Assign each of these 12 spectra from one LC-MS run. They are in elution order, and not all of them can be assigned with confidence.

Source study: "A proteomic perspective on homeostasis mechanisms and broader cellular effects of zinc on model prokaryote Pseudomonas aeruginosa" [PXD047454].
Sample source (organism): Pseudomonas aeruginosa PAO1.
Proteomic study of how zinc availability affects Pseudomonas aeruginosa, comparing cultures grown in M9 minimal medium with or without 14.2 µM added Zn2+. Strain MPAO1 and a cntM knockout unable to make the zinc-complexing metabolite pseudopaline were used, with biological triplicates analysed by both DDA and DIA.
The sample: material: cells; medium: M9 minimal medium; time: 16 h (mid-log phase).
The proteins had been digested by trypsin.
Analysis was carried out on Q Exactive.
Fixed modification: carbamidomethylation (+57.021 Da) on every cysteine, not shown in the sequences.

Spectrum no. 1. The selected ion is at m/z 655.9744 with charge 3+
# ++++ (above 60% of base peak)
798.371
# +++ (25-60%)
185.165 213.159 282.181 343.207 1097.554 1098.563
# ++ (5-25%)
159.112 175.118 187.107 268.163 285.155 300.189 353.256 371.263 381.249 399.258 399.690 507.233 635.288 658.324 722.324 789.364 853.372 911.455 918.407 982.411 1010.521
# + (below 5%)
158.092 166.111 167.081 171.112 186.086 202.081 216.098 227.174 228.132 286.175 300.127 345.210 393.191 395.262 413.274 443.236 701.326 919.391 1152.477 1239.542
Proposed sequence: ASNAGGVAVSGLEMSQNAM(ox)R [fairly high, 90%]
Modified residues: oxidation on M19
Calculated monoisotopic mass: 1964.9044 Da
Mass error: -1.5 ppm
Fragment annotation:
175.118 → y1
393.191 → y3
507.233 → y4
635.288 → y5
722.324 → y6
853.372 → y7
982.411 → y8
1239.542 → y11
158.092 → y1-NH3
443.236 → y4-CH4SO
658.324 → y6-CH4SO
789.364 → y7-CH4SO
918.407 → y8-CH4SO
Looks chimeric with: LVSVLPNEDPAR, 2+, precursor 655.36. Ions: b2 213.159, b3 300.189, y3 343.207, b4 399.258, y7 798.371, y8 911.455, y9 1010.521, y10 1097.554

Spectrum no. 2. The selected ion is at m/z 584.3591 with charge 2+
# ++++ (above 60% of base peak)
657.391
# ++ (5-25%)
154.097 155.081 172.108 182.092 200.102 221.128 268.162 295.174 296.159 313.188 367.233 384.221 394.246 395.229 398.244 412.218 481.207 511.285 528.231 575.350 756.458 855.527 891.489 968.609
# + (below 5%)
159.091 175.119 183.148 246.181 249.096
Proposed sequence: QALVVPGSGLVK [fairly high, 90%]
Modified residues: none
Calculated monoisotopic mass: 1166.7023 Da
Mass error: +1.1 ppm
Fragment annotation:
246.181 → y2
657.391 → y7
756.458 → y8
855.527 → y9
968.609 → y10
200.102 → b2
313.188 → b3
182.092 → b2-H2O
295.174 → b3-H2O
296.159 → b3-NH3
394.246 → b4-H2O
395.229 → b4-NH3
172.108 → a2
575.350 → prec-H2O²⁺
155.081 → PG internal
412.218 → PGSGL internal
511.285 → PGSGLV internal

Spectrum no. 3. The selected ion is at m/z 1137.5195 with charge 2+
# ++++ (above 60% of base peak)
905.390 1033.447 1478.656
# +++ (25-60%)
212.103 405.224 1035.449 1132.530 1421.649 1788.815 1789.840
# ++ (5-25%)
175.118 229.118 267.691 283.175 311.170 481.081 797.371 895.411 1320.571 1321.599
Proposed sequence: LDAADPNVGTGMVGAPACGDVMR [fairly high, 90%]
Modified residues: only the fixed ones
Calculated monoisotopic mass: 2273.0239 Da
Mass error: +0.3 ppm
Fragment annotation:
175.118 → y1
405.224 → y3
905.390 → y8
1033.447 → y10
1132.530 → y11
1320.571 → y13
1421.649 → y14
1478.656 → y15
1788.815 → y18
229.118 → b2
212.103 → PN internal
311.170 → PNV internal

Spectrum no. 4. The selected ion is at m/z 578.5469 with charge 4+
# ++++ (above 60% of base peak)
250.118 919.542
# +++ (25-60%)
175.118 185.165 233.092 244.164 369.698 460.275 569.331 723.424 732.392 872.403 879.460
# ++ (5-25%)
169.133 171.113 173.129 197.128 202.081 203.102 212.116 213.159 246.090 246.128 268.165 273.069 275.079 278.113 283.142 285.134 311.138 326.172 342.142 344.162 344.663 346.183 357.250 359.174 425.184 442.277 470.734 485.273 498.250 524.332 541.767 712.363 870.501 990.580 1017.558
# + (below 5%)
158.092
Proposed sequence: IVSNASCTTNCLAPVAQVLHR [fairly high, 90%]
Modified residues: only the fixed ones
Calculated monoisotopic mass: 2310.1573 Da
Mass error: +0.5 ppm
Fragment annotation:
175.118 → y1
524.332 → y4
723.424 → y6
919.542 → y8
460.275 → y8²⁺
990.580 → y9
213.159 → b2
485.273 → b5
158.092 → y1-NH3
185.165 → a2
268.165 → APV internal
Looks chimeric with: NYFYPDLPK, 2+, precursor 578.79. Ions: y2 244.164, b2 278.113, y3 357.250, b3 425.184, y5 569.331, y6 732.392, y7 879.460

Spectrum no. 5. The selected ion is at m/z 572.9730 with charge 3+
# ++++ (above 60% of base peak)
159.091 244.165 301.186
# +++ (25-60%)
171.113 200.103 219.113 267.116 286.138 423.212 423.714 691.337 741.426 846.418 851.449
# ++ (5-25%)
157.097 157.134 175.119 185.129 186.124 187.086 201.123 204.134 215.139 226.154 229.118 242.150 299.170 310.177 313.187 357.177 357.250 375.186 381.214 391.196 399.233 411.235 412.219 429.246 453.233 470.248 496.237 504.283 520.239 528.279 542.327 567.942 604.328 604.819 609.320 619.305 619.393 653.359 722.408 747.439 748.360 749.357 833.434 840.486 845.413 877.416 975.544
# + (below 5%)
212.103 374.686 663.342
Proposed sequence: GKGGVEYWVAQIQPGK [high, 99%]
Modified residues: none
Calculated monoisotopic mass: 1715.8995 Da
Mass error: -1.4 ppm
Fragment annotation:
204.134 → y2
301.186 → y3
429.246 → y4
542.327 → y5
741.426 → y7
840.486 → y8
186.124 → b2
399.233 → b5
528.279 → b6
691.337 → b7
877.416 → b8
411.235 → y4-H2O
412.219 → y4-NH3
653.359 → y6-NH3
663.342 → a7
286.138 → GVE internal
299.170 → VAQ internal
313.187 → AQI internal
159.091 → Imm-W

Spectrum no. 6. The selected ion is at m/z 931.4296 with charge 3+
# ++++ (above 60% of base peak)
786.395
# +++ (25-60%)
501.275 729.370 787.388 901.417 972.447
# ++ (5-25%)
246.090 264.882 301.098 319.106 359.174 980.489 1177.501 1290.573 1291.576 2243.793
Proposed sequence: NMITGAAQM(ox)DGAILVCSAADGPMPQTR [fairly high, 90%]
Modified residues: oxidation on M9
Calculated monoisotopic mass: 2791.2761 Da
Mass error: -3.3 ppm
Fragment annotation:
501.275 → y4
729.370 → y6
786.395 → y7
901.417 → y8
972.447 → y9
246.090 → b2
359.174 → b3
787.388 → b8
1177.501 → b12
1290.573 → b13
301.098 → CSA-H2O internal
319.106 → CSA internal
1291.576 → b13 isotope

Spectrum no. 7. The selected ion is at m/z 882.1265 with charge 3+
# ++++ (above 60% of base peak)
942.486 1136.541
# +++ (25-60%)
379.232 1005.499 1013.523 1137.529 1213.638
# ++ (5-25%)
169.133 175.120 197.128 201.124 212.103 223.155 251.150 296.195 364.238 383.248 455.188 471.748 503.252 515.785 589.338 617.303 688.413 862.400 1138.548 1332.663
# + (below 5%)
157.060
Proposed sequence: HGPLALVDSDMPVVTVAPNNELVEK [fairly high, 90%]
Modified residues: none
Calculated monoisotopic mass: 2643.3578 Da
Mass error: -0.0 ppm
Fragment annotation:
942.486 → y8
471.748 → y8²⁺
1013.523 → y9
1213.638 → y11
589.338 → b6
688.413 → b7
1005.499 → b10
503.252 → b10²⁺
1136.541 → b11
617.303 → b12²⁺
1332.663 → b13
169.133 → PV-CO internal
197.128 → PV internal
201.124 → VT internal
212.103 → PN internal
296.195 → PVV internal
455.188 → PNNE internal

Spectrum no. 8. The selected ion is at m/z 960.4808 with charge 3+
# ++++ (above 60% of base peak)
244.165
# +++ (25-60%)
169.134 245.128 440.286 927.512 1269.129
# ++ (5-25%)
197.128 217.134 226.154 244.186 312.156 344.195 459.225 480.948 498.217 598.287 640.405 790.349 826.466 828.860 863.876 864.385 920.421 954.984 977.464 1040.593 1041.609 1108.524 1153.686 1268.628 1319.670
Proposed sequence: FPVDGEVLDGSSHADEALITGESLPVPK [fairly high, 90%]
Modified residues: none
Calculated monoisotopic mass: 2878.4236 Da
Mass error: -1.1 ppm
Fragment annotation:
244.165 → y2
440.286 → y4
640.405 → y6
826.466 → y8
927.512 → y9
1040.593 → y10
1153.686 → y11
1268.628 → y25²⁺
245.128 → b2
344.195 → b3
459.225 → b4
863.876 → b17²⁺
920.421 → b18²⁺
226.154 → y2-H2O
217.134 → a2
169.134 → PV-CO internal
197.128 → PV internal
312.156 → PVD internal
498.217 → PVDGE internal

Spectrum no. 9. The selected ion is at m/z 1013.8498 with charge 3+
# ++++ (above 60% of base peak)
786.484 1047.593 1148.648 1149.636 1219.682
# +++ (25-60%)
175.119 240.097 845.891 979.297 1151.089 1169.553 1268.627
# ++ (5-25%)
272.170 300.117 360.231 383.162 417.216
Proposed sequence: QQGSPQNILTHCNTGALATGGFGTALGVIR [low, 60%]; or another sequence or form [low, 40%]
Fragment annotation:
175.119 → y1
786.484 → y8
1047.593 → y11
1148.648 → y12
1219.682 → y13
240.097 → b2-NH3
845.891 → b16-NH3²⁺

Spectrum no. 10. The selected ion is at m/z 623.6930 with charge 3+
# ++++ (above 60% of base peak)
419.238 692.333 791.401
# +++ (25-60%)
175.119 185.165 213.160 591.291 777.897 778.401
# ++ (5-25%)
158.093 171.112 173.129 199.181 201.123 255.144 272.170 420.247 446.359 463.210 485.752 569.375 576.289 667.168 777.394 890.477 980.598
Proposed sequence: LVLLQGLGNAVVTGDFPR [fairly high, 90%]
Modified residues: none
Calculated monoisotopic mass: 1868.0520 Da
Mass error: +2.8 ppm
Fragment annotation:
175.119 → y1
272.170 → y2
419.238 → y3
591.291 → y5
692.333 → y6
791.401 → y7
890.477 → y8
213.160 → b2
158.093 → y1-NH3
255.144 → y2-NH3
185.165 → a2
171.112 → GL internal
173.129 → VT-CO internal
201.123 → VT internal

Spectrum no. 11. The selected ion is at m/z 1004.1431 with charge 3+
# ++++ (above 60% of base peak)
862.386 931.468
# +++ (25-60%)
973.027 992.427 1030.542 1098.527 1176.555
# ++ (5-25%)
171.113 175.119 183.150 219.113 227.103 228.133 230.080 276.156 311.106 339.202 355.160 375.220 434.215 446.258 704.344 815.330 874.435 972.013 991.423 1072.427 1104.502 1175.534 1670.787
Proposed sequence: GILNGDYDHLPEQAFYM(ox)VGGIEEAVEK [fairly high, 90%]
Modified residues: oxidation on M17
Calculated monoisotopic mass: 3009.4066 Da
Mass error: +0.3 ppm
Fragment annotation:
276.156 → y2
375.220 → y3
446.258 → y4
704.344 → y6
874.435 → y8
931.468 → y9
1030.542 → y10
171.113 → b2
1098.527 → b10
1670.787 → b15
219.113 → AF internal
227.103 → PE internal
228.133 → LN internal
311.106 → YM(ox) internal
355.160 → PEQ internal

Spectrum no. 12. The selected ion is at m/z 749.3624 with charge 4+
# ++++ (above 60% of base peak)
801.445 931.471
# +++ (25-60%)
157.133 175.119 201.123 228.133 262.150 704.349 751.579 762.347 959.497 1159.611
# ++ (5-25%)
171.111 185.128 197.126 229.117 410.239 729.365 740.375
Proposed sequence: GILNGDYDHLPEQAFYMVGGIEEAVEK [low, 60%]; or another sequence or form [low, 40%]
Fragment annotation:
704.349 → y6
931.471 → y9
171.111 → b2
762.347 → b14²⁺
228.133 → GGI internal